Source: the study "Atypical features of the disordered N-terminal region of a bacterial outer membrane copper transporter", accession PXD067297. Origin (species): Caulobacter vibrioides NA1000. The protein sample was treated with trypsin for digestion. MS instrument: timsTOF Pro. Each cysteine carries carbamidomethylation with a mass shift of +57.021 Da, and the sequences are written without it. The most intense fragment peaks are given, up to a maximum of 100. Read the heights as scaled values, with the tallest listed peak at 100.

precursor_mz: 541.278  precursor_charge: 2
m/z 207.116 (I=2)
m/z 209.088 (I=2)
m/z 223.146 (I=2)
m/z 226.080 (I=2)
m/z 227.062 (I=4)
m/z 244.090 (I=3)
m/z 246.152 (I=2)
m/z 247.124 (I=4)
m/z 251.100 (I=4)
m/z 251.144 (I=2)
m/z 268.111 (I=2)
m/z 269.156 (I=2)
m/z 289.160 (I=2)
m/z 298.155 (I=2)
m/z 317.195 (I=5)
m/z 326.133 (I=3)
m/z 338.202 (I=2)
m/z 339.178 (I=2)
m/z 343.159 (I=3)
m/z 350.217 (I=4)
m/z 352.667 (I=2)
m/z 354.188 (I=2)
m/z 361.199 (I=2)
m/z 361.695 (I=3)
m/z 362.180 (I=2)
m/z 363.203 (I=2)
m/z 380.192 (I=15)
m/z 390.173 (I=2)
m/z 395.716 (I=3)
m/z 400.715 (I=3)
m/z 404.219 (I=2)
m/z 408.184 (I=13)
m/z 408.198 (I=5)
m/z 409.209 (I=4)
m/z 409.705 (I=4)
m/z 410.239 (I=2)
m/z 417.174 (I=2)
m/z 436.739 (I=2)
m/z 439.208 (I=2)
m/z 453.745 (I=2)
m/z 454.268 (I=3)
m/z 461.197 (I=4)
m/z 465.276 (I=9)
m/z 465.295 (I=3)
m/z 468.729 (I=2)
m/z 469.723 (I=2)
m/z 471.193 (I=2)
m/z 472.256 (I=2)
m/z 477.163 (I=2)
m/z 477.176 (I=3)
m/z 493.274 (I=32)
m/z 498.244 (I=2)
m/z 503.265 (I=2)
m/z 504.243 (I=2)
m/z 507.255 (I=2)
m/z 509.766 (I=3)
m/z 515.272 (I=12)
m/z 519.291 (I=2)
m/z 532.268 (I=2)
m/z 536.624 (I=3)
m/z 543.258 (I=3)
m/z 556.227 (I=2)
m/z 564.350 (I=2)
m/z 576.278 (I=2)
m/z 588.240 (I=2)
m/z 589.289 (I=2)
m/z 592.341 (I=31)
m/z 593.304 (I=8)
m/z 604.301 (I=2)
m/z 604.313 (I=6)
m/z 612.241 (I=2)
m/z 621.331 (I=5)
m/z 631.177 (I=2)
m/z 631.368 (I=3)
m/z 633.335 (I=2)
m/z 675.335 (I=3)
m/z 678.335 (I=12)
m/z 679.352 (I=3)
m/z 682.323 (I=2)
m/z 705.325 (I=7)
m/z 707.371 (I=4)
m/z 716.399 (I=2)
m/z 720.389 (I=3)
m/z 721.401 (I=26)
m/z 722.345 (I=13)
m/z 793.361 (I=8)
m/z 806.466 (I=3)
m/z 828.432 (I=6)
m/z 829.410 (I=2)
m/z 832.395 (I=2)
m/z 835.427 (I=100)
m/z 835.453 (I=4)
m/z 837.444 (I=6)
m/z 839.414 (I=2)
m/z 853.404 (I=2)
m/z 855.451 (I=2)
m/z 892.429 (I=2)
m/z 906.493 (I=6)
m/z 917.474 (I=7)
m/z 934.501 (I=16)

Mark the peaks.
{"247.124": "y(2) +VE", "589.289": "y(5) +VQD", "839.414": "y(7) +HL", "380.192": "b(3) +IEH", "493.274": "b(4) +L", "592.341": "b(5) +V", "835.427": "b(7) +QD", "934.501": "b(8) +V", "362.180": "b(3)-H2O", "409.209": "b(7)-H2O++", "409.705": "b(7)-NH3++", "917.474": "b(8)-NH3", "465.276": "a(4)", "564.350": "a(5)", "532.268": "precursor-H2O++", "244.090": "int QD", "343.159": "int VQD", "350.217": "int HLV"}

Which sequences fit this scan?
IEHLVQDVE [0.95]

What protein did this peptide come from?
Intermediate filament-like cell shape determinant creS (creS, A0A0H3CD98), residues 171 to 179.